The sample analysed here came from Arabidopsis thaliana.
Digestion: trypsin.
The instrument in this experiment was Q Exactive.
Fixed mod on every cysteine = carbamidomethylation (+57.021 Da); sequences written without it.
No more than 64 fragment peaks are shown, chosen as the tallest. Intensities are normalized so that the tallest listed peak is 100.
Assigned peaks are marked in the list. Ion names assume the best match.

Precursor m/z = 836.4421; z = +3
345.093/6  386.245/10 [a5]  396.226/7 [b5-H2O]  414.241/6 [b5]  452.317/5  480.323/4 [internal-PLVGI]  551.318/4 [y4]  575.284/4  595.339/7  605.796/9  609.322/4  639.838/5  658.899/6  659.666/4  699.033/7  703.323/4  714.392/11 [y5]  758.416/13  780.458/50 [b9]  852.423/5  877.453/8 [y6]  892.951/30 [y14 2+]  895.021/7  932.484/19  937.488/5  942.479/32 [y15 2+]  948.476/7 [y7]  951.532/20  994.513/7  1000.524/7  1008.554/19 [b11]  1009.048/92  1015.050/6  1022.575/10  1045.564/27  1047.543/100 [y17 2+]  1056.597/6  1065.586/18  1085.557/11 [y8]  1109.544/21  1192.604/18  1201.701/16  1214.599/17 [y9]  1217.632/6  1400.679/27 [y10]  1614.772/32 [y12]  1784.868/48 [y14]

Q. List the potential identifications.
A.
1. GGSLVPLVGIDVWEHAYYLQYK [firm]